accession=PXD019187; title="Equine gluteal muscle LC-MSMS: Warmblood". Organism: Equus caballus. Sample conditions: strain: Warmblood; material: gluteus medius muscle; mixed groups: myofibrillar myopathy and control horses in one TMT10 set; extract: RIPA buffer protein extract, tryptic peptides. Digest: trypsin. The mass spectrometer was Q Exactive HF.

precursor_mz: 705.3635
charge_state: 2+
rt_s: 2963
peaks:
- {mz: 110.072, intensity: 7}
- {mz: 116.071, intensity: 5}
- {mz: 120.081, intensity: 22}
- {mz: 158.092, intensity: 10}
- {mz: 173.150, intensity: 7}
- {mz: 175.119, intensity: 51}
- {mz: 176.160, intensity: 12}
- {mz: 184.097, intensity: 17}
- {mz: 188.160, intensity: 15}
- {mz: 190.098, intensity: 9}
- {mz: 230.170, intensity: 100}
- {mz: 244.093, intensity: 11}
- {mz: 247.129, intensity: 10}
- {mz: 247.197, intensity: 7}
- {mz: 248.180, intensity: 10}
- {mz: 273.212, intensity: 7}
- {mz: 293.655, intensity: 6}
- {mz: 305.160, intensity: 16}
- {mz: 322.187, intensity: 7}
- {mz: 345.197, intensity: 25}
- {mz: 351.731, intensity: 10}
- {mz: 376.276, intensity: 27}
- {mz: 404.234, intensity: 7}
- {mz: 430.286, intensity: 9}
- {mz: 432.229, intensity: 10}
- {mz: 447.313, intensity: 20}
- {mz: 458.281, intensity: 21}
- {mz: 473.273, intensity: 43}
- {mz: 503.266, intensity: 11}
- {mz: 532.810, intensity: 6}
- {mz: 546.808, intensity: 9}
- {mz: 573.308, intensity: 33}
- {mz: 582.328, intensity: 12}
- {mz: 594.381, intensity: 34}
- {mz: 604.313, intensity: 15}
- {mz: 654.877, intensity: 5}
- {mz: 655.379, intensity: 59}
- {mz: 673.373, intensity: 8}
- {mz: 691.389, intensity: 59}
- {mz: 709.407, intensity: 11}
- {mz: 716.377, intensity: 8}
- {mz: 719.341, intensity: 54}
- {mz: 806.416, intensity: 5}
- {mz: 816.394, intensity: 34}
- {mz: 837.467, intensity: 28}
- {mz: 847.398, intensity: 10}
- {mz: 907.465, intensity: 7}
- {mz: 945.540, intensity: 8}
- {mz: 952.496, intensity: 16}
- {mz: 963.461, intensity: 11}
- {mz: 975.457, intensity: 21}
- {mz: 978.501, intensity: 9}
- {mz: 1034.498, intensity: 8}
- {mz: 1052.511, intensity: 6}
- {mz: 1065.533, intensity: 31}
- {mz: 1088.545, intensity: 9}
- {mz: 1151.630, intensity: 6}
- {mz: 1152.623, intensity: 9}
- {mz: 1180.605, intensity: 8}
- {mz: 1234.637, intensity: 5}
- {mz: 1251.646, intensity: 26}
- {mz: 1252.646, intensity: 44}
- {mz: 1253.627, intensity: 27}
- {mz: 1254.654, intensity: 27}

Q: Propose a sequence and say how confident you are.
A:
  (tmt)-DSATDQQLFR: 99%

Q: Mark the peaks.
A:
immonium F	120.081
y1-NH3	158.092
y1	175.119
whole tag	230.170
y2-NH3	305.160
y2	322.187
b1	345.197
a2	404.234
b2	432.229
b3	503.266
b4	604.313
y5	691.389
b5	719.341
y6	806.416
b6	847.398
y7	907.465
b7	975.457
y8	978.501
y9	1065.533
b8	1088.545

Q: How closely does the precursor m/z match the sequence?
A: The calculated m/z equals 705.3648; accordingly, the error equals -1.8 ppm.

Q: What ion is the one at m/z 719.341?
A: The peak at m/z 719.341 is assigned to b5, which represents the first 5 residues (DSATD), charge 1+.